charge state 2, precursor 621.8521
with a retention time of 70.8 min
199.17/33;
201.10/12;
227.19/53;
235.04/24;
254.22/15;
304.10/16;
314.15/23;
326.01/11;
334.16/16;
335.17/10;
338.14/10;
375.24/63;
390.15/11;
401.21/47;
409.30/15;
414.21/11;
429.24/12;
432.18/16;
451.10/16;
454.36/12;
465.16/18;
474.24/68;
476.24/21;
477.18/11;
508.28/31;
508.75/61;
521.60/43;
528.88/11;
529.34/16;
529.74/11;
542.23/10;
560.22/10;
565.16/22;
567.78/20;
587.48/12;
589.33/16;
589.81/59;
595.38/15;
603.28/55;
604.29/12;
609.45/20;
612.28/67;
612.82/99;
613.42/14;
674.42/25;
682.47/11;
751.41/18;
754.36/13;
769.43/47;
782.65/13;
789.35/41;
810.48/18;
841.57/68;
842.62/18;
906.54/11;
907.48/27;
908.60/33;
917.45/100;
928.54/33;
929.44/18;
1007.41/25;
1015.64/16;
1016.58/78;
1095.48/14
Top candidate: LLVQDSIVAER [confident]
Chemical formula: C54H95N15O18
Share of listed intensity explained: 41%
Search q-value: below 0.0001
Taxon: Prymnesium parvum
Precursor neutral mass: 1241.690 Da
Order not shown by the fragments: E10-R11
Fragment ions: a2 = 199.17, b2 = 227.19, y2 = 304.10, y3 = 375.24, b4 = 454.36, y4 = 474.24, y9++ = 508.75, y5 = 587.48, prec-H2O++ = 612.82, y6 = 674.42, b7-H2O = 751.41, b7 = 769.43, y7 = 789.35, y8 = 917.45, y9 = 1016.58

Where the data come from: Origin (species): Prymnesium parvum. The proteins underwent trypsin digestion. These are CID spectra acquired on Orbitrap Fusion. Low-resolution MS/MS; allow 0.5 m/z on fragment masses.